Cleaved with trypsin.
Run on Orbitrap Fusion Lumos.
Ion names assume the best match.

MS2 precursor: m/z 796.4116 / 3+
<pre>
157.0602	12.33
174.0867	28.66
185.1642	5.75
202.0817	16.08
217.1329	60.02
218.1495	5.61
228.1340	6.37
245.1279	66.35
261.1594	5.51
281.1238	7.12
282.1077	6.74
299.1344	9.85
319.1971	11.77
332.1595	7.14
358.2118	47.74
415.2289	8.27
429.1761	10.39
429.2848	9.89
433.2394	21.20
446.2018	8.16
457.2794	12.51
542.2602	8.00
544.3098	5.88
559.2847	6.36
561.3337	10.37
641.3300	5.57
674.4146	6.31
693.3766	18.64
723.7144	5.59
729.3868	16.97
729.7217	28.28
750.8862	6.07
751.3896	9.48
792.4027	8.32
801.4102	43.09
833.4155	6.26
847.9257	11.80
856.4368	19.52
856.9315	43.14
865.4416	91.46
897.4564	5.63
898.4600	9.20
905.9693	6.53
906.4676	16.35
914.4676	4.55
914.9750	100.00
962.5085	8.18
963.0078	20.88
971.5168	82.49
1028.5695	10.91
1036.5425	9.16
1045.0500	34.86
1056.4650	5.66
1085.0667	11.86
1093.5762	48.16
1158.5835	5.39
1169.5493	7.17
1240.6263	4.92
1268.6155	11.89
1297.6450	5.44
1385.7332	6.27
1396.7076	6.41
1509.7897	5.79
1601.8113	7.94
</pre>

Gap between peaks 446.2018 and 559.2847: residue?
Delta = 113.0829; match: leucine or isoleucine (L/I) (residue mass 113.0841).

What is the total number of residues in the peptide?
The peptide has 21 residues.

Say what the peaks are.
218.1495: y_2, 319.1971: y_3, 433.2394: y_4, 561.3337: y_5, 674.4146: y_6, 1028.5695: y_9, 1385.7332: y_12, 693.3766: y_12^2, 750.8862: y_13^2, 1601.8113: y_14, 801.4102: y_14^2, 865.4416: y_15^2, 914.9750: y_16^2, 971.5168: y_17^2, 1045.0500: y_18^2, 1093.5762: y_19^2, 729.3868: y_19^3, 202.0817: b_2, 299.1344: b_3, 446.2018: b_4, 559.2847: b_5, 415.2289: y_4-H2O, 544.3098: y_5-NH3, 792.4027: y_14-H2O^2, 856.4368: y_15-H2O^2, 856.9315: y_15-NH3^2, 905.9693: y_16-H2O^2, 906.4676: y_16-NH3^2, 962.5085: y_17-H2O^2, 963.0078: y_17-NH3^2, 1036.5425: y_18-NH3^2, 1085.0667: y_19-NH3^2, 281.1238: b_3-H2O, 282.1077: b_3-NH3, 429.1761: b_4-NH3, 542.2602: b_5-NH3, 641.3300: b_6-NH3, 174.0867: a_2, 217.1329: internal PF-CO, 228.1340: internal VQ, 245.1279: internal PF, 261.1594: internal FL, 332.1595: internal SPF, 358.2118: internal PFL, 457.2794: internal PFLV, 729.7217: y_19^3 iso1, 751.3896: y_13^2 iso1

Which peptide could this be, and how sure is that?
NSPFLVQTDNSRPQEIKNTAK
Match confidence: 99%
Competing matches: none close